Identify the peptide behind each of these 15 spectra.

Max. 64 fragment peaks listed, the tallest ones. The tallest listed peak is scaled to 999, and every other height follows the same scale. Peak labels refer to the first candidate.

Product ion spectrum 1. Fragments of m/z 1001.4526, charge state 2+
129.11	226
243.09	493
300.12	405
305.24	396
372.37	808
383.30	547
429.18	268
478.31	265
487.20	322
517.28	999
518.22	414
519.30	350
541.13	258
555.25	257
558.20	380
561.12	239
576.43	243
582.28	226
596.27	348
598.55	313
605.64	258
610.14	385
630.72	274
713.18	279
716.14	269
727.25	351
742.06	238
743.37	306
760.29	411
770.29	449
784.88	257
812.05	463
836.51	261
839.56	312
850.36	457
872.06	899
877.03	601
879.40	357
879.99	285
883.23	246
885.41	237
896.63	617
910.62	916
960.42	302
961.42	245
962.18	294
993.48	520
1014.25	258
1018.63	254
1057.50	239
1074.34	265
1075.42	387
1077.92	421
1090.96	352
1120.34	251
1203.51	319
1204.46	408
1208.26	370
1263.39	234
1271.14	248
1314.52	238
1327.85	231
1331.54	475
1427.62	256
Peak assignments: 487.20: y4+, 743.37: y6+, 960.42: y8+, 1074.34: y9+, 1203.51: y10+, 1331.54: y11+, 243.09: b2+, 372.37: b3+, 558.20: b4+, 129.11: y1-H2O+, 885.41: y7-H2O+, 1057.50: y9-NH3+, 1314.52: y11-NH3+, 1427.62: y12-NH3+
Peptide: IEEWLQENGC(+57.02)QQNPEK (confidence 99%)
PTMs: carbamidomethylation on C10
Observed mass: 2000.891 Da

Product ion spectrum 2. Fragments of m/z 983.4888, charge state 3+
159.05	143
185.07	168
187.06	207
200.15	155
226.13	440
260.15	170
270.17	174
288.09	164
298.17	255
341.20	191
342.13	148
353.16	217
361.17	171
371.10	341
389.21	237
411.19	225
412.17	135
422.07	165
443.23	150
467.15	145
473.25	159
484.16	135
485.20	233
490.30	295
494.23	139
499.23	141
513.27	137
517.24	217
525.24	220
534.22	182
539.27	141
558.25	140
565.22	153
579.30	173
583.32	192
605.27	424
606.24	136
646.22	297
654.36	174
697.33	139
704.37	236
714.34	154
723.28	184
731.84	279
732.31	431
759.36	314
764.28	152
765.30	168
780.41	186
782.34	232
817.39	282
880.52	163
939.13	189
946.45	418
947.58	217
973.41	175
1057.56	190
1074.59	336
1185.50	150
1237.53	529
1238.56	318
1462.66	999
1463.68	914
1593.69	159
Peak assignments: 260.15: y2+, 361.17: y3+, 490.30: y4+, 605.27: y5+, 704.37: y6+, 817.39: y7+, 946.45: y8+, 1074.59: y9+, 1237.53: y10+, 1462.66: y12+, 732.31: y12++, 1593.69: y13+, 187.06: b2+, 288.09: b3+, 389.21: b4+, 473.25: y4-NH3+, 270.17: b3-H2O+, 371.10: b4-H2O+, 485.20: b5-H2O+, 782.34: b8-H2O+, 159.05: a2+, 606.24: y5+ iso1, 947.58: y8+ iso1, 1238.56: y10+ iso1, 1463.68: y12+ iso1
Peptide: DATTNPSLITAAAQMPQYQEIVDETLK (confidence 99%)
PTMs: none
Observed mass: 2947.445 Da

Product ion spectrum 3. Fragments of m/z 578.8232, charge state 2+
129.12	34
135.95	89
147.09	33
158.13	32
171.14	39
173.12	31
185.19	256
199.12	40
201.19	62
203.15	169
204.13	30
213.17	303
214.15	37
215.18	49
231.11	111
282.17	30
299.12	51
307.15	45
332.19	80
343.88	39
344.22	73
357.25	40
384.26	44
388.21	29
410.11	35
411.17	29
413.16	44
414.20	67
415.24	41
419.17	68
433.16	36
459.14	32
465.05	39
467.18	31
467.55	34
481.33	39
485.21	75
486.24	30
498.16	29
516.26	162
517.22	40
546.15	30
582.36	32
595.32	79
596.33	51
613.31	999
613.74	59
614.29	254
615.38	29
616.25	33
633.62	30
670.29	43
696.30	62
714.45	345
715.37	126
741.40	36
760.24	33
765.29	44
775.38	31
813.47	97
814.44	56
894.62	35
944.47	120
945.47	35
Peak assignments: 147.09: y1+, 204.13: y2+, 332.19: y3+, 419.17: y4+, 516.26: y5+, 613.31: y6+, 714.45: y7+, 813.47: y8+, 944.47: y9+, 213.17: b2+, 344.22: b3+, 129.12: y1-H2O+, 595.32: y6-H2O+, 696.30: y7-H2O+, 185.19: a2+, 517.22: y5+ iso1, 715.37: y7+ iso1, 814.44: y8+ iso1, 945.47: y9+ iso1
Peptide: IVMVTPPSQGK (confidence 99%)
PTMs: none
Observed mass: 1155.632 Da

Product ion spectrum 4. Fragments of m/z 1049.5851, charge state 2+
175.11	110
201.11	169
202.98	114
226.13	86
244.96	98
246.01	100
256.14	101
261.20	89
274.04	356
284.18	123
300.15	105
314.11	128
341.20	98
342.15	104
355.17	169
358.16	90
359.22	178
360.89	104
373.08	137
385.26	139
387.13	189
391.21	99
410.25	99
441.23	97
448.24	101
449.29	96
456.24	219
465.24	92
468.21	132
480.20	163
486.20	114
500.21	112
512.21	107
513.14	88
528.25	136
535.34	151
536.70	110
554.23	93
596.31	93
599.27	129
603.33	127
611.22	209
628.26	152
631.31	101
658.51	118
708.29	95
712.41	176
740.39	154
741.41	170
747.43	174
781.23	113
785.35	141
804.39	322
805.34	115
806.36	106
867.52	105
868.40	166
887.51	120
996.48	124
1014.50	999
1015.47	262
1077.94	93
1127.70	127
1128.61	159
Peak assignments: 535.34: y4+, 747.43: y6+, 804.39: y7+, 1014.50: y9+, 1127.70: y10+, 202.98: b2+, 274.04: b3+, 387.13: b4+, 486.20: b5+, 996.48: y9-H2O+, 256.14: b3-H2O+, 468.21: b5-H2O+, 175.11: a2+, 246.01: a3+, 359.22: a4+, 805.34: y7+ iso1, 1015.47: y9+ iso1
Peptide: MAALVSLDGLIPLGPDFLQK (confidence 90%)
PTMs: none
Observed mass: 2097.156 Da

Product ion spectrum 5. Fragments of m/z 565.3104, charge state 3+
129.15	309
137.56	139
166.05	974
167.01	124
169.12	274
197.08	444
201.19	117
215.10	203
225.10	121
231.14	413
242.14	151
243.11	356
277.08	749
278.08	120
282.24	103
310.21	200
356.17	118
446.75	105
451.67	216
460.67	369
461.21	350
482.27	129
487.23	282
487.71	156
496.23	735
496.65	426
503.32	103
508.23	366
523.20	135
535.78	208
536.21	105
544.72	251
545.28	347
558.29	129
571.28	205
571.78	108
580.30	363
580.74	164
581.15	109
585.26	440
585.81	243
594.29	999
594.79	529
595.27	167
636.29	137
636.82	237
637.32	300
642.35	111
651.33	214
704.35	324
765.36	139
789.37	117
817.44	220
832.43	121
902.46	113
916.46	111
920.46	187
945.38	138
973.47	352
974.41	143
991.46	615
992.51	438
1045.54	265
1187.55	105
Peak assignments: 166.05: y1+, 243.11: b2+, 356.17: b3+, 920.46: b8+, 460.67: b8++, 991.46: b9+, 496.23: b9++, 545.28: b10++, 1187.55: b11+, 594.29: b11++, 225.10: b2-H2O+, 902.46: b8-H2O+, 451.67: b8-H2O++, 487.23: b9-H2O++, 535.78: b10-H2O++, 585.26: b11-H2O++, 215.10: a2+, 651.33: b6-NH3+ or b12++, 765.36: b14++ or b7-H2O+, 992.51: b9+ iso1
Peptide: ELLKPSDHAPVIVEF (confidence 99%)
PTMs: none
Observed mass: 1692.909 Da

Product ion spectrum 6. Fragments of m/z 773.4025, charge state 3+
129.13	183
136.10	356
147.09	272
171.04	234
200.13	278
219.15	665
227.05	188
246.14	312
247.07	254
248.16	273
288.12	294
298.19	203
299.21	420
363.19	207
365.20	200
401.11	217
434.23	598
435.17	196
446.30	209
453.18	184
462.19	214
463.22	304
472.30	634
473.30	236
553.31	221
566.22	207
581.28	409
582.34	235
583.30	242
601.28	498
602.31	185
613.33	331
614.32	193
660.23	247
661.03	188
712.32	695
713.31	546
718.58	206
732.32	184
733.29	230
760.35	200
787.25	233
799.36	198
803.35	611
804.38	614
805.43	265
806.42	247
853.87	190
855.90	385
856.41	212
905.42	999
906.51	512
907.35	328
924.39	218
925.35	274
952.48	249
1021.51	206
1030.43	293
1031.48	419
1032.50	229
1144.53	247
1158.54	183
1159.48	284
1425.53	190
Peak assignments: 147.09: y1+, 246.14: y2+, 472.30: y4+, 905.42: y8+, 453.18: y8++, 855.90: y16++, 171.04: b2+, 299.21: b3+, 462.19: b4+, 581.28: b11++, 924.39: b17++, 129.13: y1-H2O+, 583.30: y5-NH3+, 1030.43: b10-H2O+, 136.10: immonium Y, 473.30: y4+ iso1, 906.51: y8+ iso1
Peptide: VAQYFGPITALHDPHAQPEVK (confidence 90%)
PTMs: none
Observed mass: 2317.186 Da

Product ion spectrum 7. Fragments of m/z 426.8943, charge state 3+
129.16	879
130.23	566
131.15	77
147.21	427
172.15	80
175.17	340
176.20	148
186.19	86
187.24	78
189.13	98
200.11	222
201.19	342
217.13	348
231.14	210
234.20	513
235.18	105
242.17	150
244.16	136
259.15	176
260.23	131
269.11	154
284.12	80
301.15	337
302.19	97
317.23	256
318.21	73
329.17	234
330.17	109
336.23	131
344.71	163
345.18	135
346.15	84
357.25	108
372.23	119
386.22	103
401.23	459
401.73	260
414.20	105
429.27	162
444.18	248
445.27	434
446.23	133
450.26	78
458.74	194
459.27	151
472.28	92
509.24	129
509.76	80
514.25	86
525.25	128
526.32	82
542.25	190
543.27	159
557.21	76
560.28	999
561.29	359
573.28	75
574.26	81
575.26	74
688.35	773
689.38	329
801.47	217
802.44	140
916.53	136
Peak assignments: 147.21: y1+, 260.23: y2+, 317.23: y3+, 445.27: y4+, 560.28: y5+, 688.35: y6+, 344.71: y6++, 801.47: y7+, 401.23: y7++, 916.53: y8+, 458.74: y8++, 509.24: y9++, 129.16: y1-H2O+, 242.17: y2-H2O+, 573.28: b5-H2O+, 234.20: a2+, 446.23: y4+ iso1, 561.29: y5+ iso1, 689.38: y6+ iso1, 802.44: y7+ iso1
Peptide: NFTDLKDQGLK (confidence 99%)
PTMs: none
Observed mass: 1277.661 Da

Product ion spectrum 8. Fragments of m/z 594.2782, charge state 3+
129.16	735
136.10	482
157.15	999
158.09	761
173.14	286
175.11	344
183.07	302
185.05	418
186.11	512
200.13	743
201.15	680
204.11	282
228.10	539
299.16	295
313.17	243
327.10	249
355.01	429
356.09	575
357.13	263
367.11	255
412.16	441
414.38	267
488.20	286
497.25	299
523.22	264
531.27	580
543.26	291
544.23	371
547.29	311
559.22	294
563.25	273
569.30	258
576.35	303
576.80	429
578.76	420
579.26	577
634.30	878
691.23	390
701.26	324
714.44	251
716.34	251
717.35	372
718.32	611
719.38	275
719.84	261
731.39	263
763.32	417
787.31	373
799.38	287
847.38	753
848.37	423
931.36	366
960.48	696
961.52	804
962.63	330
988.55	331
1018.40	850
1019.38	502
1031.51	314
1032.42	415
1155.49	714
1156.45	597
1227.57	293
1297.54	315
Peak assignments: 175.11: y1+, 931.36: y7+, 1018.40: y8+, 1155.49: y9+, 1297.54: y11+, 186.11: b2+, 157.15: y1-H2O+, 763.32: b8+ or y13++, 136.10: immonium Y, 1019.38: y8+ iso1, 1156.45: y9+ iso1
Peptide: NAANIAAHSC(+57.02)QYFGTR (confidence 90%)
PTMs: carbamidomethylation on C10
Observed mass: 1779.813 Da

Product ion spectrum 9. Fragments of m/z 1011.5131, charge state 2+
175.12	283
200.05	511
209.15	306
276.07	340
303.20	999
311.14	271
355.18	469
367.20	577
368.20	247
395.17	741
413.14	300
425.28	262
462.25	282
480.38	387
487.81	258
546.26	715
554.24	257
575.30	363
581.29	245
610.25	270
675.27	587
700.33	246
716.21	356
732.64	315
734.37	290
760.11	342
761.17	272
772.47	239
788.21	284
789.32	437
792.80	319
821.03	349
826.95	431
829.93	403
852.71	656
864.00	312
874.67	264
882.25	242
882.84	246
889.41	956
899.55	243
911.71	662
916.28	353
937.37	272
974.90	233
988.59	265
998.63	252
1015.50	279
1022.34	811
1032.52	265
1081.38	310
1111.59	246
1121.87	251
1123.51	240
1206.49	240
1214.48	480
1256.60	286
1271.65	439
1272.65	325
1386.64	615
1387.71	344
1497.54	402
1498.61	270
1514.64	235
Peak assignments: 175.12: y1+, 303.20: y2+, 546.26: y5+, 675.27: y6+, 889.41: y8+, 988.59: y9+, 1214.48: y11+, 1271.65: y12+, 1386.64: y13+, 1514.64: y14+, 899.55: y17++, 395.17: b4+, 734.37: b7-NH3+, 367.20: a4+, 1272.65: y12+ iso1, 1387.71: y13+ iso1
Peptide: (-17.03)-QIGLIQDGPEVTIEAGDQR (confidence 99%)
PTMs: cyclisation to pyroglutamate on the N-terminus
Observed mass: 2021.012 Da

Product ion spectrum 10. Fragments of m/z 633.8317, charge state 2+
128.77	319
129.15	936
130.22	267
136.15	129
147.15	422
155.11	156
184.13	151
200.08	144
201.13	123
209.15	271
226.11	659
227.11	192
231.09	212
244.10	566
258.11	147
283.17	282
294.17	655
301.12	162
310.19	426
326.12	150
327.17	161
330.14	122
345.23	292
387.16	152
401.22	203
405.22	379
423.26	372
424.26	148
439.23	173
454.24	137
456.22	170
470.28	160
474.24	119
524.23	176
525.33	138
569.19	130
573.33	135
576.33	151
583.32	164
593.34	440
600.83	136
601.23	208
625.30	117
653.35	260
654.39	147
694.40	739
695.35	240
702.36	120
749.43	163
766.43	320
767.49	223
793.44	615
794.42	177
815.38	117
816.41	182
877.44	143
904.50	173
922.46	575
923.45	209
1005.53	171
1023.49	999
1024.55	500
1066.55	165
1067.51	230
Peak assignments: 147.15: y1+, 294.17: y2+, 423.26: y3+, 593.34: y5+, 694.40: y6+, 793.44: y7+, 922.46: y8+, 1023.49: y9+, 244.10: b2+, 345.23: b3+, 474.24: b4+, 573.33: b5+, 129.15: y1-H2O+, 405.22: y3-H2O+, 904.50: y8-H2O+, 1005.53: y9-H2O+, 226.11: b2-H2O+, 327.17: b3-H2O+, 456.22: b4-H2O+, 816.41: a8+, 576.33: y5-NH3+ or y10++, 424.26: y3+ iso1, 695.35: y6+ iso1, 794.42: y7+ iso1, 923.45: y8+ iso1, 1024.55: y9+ iso1
Peptide: DKTEVTGIEFK (confidence 99%)
PTMs: none
Observed mass: 1265.649 Da

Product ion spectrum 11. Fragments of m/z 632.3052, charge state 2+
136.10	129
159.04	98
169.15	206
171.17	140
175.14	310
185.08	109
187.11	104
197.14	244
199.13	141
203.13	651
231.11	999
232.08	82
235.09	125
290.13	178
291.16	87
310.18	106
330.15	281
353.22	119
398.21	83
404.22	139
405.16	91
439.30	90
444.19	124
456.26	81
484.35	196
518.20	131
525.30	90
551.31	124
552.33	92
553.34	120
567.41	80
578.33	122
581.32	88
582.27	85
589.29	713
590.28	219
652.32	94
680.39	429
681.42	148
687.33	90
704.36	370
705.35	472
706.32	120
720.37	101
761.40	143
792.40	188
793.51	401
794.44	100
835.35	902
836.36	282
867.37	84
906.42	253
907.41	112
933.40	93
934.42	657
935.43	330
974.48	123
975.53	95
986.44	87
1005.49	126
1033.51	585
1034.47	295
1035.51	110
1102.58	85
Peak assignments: 175.14: y1+, 290.13: y2+, 589.29: y4+, 704.36: y5+, 835.35: y6+, 934.42: y7+, 1033.51: y8+, 231.11: b2+, 330.15: b3+, 974.48: b8+, 687.33: y5-NH3+, 203.13: a2+, 159.04: immonium W, 590.28: y4+ iso1, 836.36: y6+ iso1, 935.43: y7+ iso1, 975.53: b8+ iso1, 1034.47: y8+ iso1
Peptide: TEVVMDWLDR (confidence 99%)
PTMs: none
Observed mass: 1262.596 Da

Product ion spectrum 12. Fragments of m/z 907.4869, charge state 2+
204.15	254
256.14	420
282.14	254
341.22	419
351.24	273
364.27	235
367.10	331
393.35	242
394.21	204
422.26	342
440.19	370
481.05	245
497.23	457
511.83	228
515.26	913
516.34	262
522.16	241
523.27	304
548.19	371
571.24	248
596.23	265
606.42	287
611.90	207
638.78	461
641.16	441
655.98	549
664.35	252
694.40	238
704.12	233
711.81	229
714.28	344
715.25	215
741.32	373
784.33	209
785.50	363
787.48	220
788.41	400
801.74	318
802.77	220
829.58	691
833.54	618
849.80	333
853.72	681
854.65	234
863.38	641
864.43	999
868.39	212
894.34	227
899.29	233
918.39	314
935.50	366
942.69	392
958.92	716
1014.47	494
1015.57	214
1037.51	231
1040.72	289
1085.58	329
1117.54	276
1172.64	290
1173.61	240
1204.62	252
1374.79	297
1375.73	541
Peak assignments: 204.15: y2+, 515.26: y5+, 787.48: y8+, 1014.47: y10+, 1085.58: y11+, 1172.64: y12+, 1374.79: y14+, 256.14: b3+, 440.19: b5+, 351.24: b4-H2O+, 422.26: b5-H2O+, 523.27: b6-H2O+, 516.34: y5+ iso1, 1015.57: y10+ iso1, 1173.61: y12+ iso1
Peptide: TGPLATTSANISGQPTLGK (confidence 90%)
PTMs: none
Observed mass: 1812.959 Da

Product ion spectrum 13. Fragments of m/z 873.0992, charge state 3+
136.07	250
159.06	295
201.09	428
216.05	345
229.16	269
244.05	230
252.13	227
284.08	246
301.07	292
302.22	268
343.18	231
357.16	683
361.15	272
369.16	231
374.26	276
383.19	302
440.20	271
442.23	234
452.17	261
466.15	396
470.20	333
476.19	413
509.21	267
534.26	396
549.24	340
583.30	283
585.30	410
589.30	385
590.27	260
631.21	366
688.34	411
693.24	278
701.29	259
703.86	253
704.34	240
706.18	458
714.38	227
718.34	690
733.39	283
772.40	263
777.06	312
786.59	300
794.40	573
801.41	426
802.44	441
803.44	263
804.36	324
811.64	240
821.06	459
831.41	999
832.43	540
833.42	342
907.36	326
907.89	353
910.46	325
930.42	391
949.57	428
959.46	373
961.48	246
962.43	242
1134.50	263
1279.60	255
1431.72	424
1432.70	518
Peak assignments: 361.15: y3+, 476.19: y4+, 589.30: y5+, 688.34: y6+, 801.41: y7+, 704.34: y12++, 907.89: y15++, 252.13: b3+, 452.17: b5+, 549.24: b6+, 733.39: b8+, 804.36: b9+, 244.05: y2-H2O+, 343.18: y3-H2O+, 136.07: immonium Y
Peptide: GGHISPIAAYNEESDQFLVLDVSR (confidence 90%)
PTMs: none
Observed mass: 2616.276 Da

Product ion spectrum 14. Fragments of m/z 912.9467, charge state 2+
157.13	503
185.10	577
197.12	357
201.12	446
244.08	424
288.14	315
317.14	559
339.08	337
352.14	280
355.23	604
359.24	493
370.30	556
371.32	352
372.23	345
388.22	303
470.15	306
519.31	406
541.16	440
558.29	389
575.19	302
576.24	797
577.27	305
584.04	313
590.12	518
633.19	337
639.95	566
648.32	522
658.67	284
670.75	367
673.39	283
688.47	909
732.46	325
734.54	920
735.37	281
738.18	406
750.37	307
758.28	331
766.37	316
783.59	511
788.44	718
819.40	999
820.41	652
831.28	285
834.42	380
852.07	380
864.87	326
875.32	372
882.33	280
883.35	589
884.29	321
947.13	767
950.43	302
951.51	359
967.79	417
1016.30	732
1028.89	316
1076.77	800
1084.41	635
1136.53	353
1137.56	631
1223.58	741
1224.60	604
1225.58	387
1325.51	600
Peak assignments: 388.22: y3+, 519.31: y4+, 576.24: y5+, 732.46: y7+, 819.40: y8+, 950.43: y9+, 1136.53: y11+, 1223.58: y12+, 185.10: b2+, 875.32: b9+, 370.30: y3-H2O+, 558.29: y5-H2O+, 355.23: b4-H2O+, 157.13: a2+, 577.27: y5+ iso1, 820.41: y8+ iso1, 1224.60: y12+ iso1
Peptide: ALTSQTSGEMSGVGMQLK (confidence 99%)
PTMs: none
Observed mass: 1823.879 Da

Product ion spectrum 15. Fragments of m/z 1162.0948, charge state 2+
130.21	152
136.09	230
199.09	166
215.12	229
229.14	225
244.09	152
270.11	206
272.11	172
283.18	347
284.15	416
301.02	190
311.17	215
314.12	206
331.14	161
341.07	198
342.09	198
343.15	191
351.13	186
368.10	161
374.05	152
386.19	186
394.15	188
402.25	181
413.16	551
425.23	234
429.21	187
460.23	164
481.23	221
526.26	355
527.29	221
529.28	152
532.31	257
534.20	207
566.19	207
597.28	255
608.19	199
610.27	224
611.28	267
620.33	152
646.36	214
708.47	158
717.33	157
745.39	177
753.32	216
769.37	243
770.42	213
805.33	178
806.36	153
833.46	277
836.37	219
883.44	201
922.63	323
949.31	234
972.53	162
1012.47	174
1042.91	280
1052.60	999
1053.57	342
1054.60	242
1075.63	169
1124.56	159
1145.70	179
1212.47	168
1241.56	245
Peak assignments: 413.16: y3+, 526.26: y4+, 597.28: y5+, 769.37: y7+, 1241.56: y11+, 284.15: b3+, 566.19: a5+, 136.09: immonium Y
Peptide: IGIFYGSTSGVTEEIATALHEK (confidence 90%)
PTMs: none
Observed mass: 2322.175 Da

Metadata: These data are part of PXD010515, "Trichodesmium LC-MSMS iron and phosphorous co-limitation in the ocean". The sample derives from Trichodesmium erythraeum IMS101. Experimental condition: strain: IMS101. Proteolysis was carried out with trypsin. Data were collected on Orbitrap Fusion. MS2 resolution: low (0.5 m/z tolerance).